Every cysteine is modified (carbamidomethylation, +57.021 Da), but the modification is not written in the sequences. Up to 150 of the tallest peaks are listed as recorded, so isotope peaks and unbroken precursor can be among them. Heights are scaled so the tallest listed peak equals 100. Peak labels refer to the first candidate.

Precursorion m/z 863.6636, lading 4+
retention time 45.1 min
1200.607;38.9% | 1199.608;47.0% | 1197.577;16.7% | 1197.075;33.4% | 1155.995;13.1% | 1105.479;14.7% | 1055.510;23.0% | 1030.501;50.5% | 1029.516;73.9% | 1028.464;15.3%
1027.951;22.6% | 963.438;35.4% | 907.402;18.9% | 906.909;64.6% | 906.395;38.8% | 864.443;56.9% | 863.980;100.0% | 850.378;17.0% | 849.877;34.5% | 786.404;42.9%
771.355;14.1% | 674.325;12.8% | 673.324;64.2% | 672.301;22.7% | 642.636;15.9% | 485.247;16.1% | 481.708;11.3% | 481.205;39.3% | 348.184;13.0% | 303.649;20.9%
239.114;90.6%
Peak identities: y4 = 348.184, y5 = 485.247, y7 = 673.324, y8 = 786.404, y10 = 1029.516, y12 = 1199.608, b2 = 239.114, b10++ = 481.205, b14++ = 672.301, b19++ = 906.395, b10++ isotope = 481.708, y7 isotope = 674.325, y12 isotope = 1200.607
Call: THGAGVADDHVGPEPEGANLEAQGLGWLSTHGSGK
Reliability: probable, 90%
Close rivals: none in contention
PTMs: none
Molecular formula: C147H223N45O52
Monoisotopic mass: 3450.6189 Da
Mass error: +1.9 ppm
Explained intensity: 47%
Bonds covered: 10 of 34
Residues whose order the peaks leave open: T1-H2, G3-H10, V11-E14, P15-N19, L20-Q23, G24-L25, G26-W27, S29-T30, G32-K35

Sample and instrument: This one is from Amycolatopsis mediterranei S699. Enzymatic digestion was performed using trypsin. Instrument = Q Exactive.